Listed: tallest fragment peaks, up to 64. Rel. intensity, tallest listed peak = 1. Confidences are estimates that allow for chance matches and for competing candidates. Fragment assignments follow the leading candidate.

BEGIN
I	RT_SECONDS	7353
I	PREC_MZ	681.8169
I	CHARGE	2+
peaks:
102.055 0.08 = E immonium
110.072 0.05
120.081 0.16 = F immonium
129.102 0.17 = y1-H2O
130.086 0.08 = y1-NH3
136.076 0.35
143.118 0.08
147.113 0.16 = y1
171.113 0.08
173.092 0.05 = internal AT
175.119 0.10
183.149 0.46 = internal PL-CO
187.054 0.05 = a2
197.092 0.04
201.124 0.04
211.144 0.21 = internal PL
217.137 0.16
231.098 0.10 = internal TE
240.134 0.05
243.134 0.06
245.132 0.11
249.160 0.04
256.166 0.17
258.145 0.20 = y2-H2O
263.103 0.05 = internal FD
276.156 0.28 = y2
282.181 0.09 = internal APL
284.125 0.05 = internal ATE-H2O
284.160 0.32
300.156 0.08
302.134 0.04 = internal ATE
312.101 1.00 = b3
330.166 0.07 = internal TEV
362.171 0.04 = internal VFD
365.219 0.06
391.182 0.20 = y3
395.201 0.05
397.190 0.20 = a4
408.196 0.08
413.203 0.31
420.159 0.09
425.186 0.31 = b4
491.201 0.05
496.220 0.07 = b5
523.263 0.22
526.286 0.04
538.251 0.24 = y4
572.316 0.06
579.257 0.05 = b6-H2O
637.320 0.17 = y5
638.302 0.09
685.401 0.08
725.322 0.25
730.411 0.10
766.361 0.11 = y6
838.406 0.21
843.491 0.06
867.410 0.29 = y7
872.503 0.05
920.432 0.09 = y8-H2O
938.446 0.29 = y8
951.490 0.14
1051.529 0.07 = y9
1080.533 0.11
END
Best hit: C[+39.9949]APLATEVFDEK
Est. probability: 70%

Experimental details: Taxon: Mus musculus. Sample details: genotype: wild type. Protein cleavage by trypsin. Ions fragmented via HCD.